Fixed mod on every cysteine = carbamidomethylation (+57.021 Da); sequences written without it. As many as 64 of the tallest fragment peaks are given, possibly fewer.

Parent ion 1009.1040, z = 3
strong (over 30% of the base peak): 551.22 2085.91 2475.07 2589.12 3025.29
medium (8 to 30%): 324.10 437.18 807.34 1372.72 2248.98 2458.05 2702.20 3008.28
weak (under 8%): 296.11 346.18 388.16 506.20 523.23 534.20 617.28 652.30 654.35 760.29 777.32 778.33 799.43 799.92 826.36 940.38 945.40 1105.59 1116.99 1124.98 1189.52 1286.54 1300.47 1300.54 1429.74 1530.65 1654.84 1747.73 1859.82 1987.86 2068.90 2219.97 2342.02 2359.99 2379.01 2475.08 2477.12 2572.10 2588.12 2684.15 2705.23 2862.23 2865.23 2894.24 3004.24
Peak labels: 296.11 -> a2, 324.10 -> b2, 388.16 -> internal CLN, 437.18 -> b3, 523.23 -> a4, 534.20 -> b4-NH3, 551.22 -> b4, 760.29 -> b6-NH3, 777.32 -> b6, 807.34 -> y6, 940.38 -> b7, 1124.98 -> y18²⁺, 1189.52 -> y19²⁺, 1286.54 -> y21-NH3²⁺, 1530.65 -> y12, 1859.82 -> y15, 2068.90 -> y17-NH3, 2085.91 -> y17, 2248.98 -> y18, 2359.99 -> y19-H2O, 2458.05 -> y20-NH3, 2475.07 -> y20, 2572.10 -> y21-NH3, 2589.12 -> y21, 2684.15 -> y22-H2O, 2702.20 -> y22, 2862.23 -> y23, 3025.29 -> precursor
Peptide: YCLNPEYPELSEPTHNHHPHNYYN (fairly confident, 90%)
PTMs: only the fixed ones
Calculated mass: 3024.2886 Da
Mass error: +0.5 ppm
Intensity explained: 80%
Backbone bonds with an ion: 10 of 23
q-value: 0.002
Source protein: Calponin-1 (Cnn1, Q08091)
Protein positions: 272-295
Protein's organism: Mus musculus
Measured neutral mass: 3024.290 Da
Stretches of unproven order: P8-E9, L10-E12, P13-H18, P19-N24

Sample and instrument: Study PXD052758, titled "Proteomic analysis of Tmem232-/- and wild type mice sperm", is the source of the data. The biological source of the sample is Mus musculus. Conditions of this sample: material: sperm from caudal epididymis; time: 8 weeks old; multiplexed genotypes: Tmem232 knockout and wild type. Proteolysis: trypsin. These spectra were measured on timsTOF Pro. Charge deconvolution was applied to those fragments whose charge was readable.